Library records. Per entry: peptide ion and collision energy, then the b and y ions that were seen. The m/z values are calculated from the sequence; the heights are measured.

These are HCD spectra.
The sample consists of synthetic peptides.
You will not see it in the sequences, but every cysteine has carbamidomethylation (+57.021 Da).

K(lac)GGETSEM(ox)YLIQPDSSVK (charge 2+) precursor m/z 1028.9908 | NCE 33
986.552 [1000] [y9+], 147.113 [508] [y1+],
444.209 [496] [b4+], 315.166 [255] [b3+],
545.257 [211] [b5+], 258.145 [186] [b2+]

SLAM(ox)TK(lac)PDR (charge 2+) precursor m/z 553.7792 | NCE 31
175.119 [1000] [y1+], 201.123 [673] [b2+],
688.362 [610] [y5+], 387.199 [607] [y3+],
906.435 [583] [y7+], 453.721 [326] [y7++],
587.315 [267] [y4+], 272.160 [143] [b3+],
835.398 [118] [y6+], 419.196 [102] [b4+],
466.723 [101] [b8++], 1019.519 [93] [y8+],
290.146 [46] [y2+], 344.685 [42] [y5++]

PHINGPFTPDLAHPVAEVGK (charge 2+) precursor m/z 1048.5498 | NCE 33
235.119 [1000] [b2+], 699.404 [430] [y7+],
1232.663 [167] [y12+], 348.203 [165] [b3+],
1397.696 [139] [b13+], 836.462 [112] [y8+],
1260.637 [102] [b12+], 1748.897 [87] [y17+],
503.282 [85] [y5+], 897.452 [84] [b17++],
1634.854 [84] [y16+], 1020.584 [81] [y10+],
1577.832 [79] [y15+], 303.203 [76] [y3+],
519.267 [61] [b5+], 462.246 [61] [b4+],
147.113 [57] [y1+], 1000.023 [56] [y19++],
1861.981 [51] [y18+], 864.436 [51] [b8+],
432.245 [50] [y4+], 1076.516 [43] [b10+],
204.134 [41] [y2+], 763.389 [37] [b7+],
1135.611 [34] [y11+], 797.412 [29] [b15++],
602.351 [27] [y6+], 907.500 [26] [y9+],
1333.711 [25] [y13+], 699.352 [24] [b13++]

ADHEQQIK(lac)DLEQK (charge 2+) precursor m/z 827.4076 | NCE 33
324.130 [1000] [b3+], 453.173 [891] [b4+],
1137.517 [888] [b9+], 822.374 [823] [b7+],
709.290 [820] [b6+], 832.441 [595] [y6+],
275.171 [581] [y2+], 517.298 [580] [y4+],
632.325 [552] [y5+], 147.113 [549] [y1+],
581.231 [529] [b5+], 734.376 [519] [y11++],
1022.490 [484] [b8+], 1330.685 [480] [y10+],
945.525 [359] [y7+], 1250.601 [358] [b10+],
1379.644 [326] [b11+], 1201.642 [311] [y9+],
404.214 [286] [y3+], 1073.584 [255] [y8+],
569.262 [150] [b9++], 1507.702 [141] [b12+],
791.889 [107] [y12++]

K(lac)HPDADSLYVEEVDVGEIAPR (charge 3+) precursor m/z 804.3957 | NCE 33
1099.505 [1000] [b9+], 856.452 [992] [y8+],
642.357 [965] [y6+], 936.442 [953] [b8+],
175.119 [669] [y1+], 741.425 [648] [y7+],
272.172 [586] [y2+], 1198.574 [394] [b10+],
1084.563 [367] [y10+], 343.209 [357] [y3+],
338.182 [349] [b2+], 456.293 [335] [y4+],
550.256 [320] [b9++], 550.262 [320] [b4+],
1213.606 [276] [y11+], 955.521 [263] [y9+],
823.358 [211] [b7+], 585.336 [204] [y5+],
664.312 [171] [b11++], 412.183 [167] [b7++]

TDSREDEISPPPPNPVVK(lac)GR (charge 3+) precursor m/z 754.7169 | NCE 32
615.354 [1000] [y11++], 1035.595 [816] [y9+],
566.827 [602] [y10++], 1033.443 [558] [b9+],
518.301 [445] [y9++], 565.752 [342] [b10++],
727.446 [318] [y6+], 938.542 [309] [y8+],
833.327 [285] [b7+], 1132.647 [187] [y10+],
175.119 [174] [y1+], 469.775 [132] [y8++],
711.331 [125] [b13++], 946.411 [119] [b8+],
232.140 [98] [y2+], 704.285 [70] [b6+],
614.278 [62] [b11++], 217.082 [62] [b2+],
517.225 [55] [b9++], 304.114 [39] [b3+],
630.393 [38] [y5+], 841.489 [34] [y7+],
715.412 [31] [y13++], 1229.700 [30] [y11+],
531.325 [27] [y4+], 460.215 [24] [b4+],
417.167 [24] [b7++], 364.227 [23] [y6++],
432.257 [21] [y3+], 1130.496 [12] [b10+],
1227.549 [9] [b11+], 658.870 [6] [y12++]

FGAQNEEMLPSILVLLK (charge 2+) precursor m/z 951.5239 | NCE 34
205.097 [1000] [b2+], 882.602 [805] [y8+],
147.113 [730] [y1+], 260.197 [630] [y2+],
276.134 [563] [b3+], 373.281 [487] [y3+],
404.193 [438] [b4+], 472.349 [422] [y4+],
585.433 [299] [y5+], 995.686 [214] [y9+]

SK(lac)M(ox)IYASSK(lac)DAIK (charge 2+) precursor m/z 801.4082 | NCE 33
288.155 [1000] [b2+], 1054.542 [840] [y9+],
891.478 [641] [y8+], 435.191 [513] [b3+],
1167.626 [464] [y10+], 820.441 [384] [y7+],
1314.661 [239] [y11+], 147.113 [192] [y1+],
733.409 [150] [y6+], 548.275 [115] [b4+],
446.261 [114] [y4+], 331.234 [85] [y3+],
646.377 [76] [y5+], 260.197 [74] [y2+],
711.338 [27] [b5+]

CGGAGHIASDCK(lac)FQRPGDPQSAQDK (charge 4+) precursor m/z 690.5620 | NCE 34
773.379 [1000] [y7+], 147.113 [395] [y1+],
548.267 [345] [y5+], 737.358 [326] [y13++],
262.140 [272] [y2+], 275.081 [185] [b3+],
387.193 [184] [y7++]

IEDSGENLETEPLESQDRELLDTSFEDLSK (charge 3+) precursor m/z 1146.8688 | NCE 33
1111.545 [1000] [y19++], 234.145 [505] [y2+],
243.134 [494] [b2+], 347.229 [491] [y3+],
926.447 [393] [y8+], 1226.590 [381] [y21++],
462.256 [292] [y4+], 591.298 [263] [y5+],
1291.111 [263] [y22++], 358.161 [229] [b3+],
941.955 [209] [y16++], 1041.474 [199] [y9+],
1176.066 [187] [y20++], 745.300 [182] [b7+],
147.113 [175] [y1+], 825.399 [155] [y7+],
1347.653 [134] [y23++], 738.367 [130] [y6+],
858.384 [129] [b8+], 1404.675 [124] [y24++],
1154.558 [91] [y10+], 1552.785 [86] [y13+],
1497.707 [77] [y26++], 1598.736 [75] [y28++],
1006.476 [73] [y17++], 445.193 [58] [b4+],
1199.566 [58] [b21++], 631.257 [57] [b6+],
502.214 [55] [b5+], 1541.223 [50] [y27++],
1882.903 [50] [y16+], 1396.684 [47] [y12+]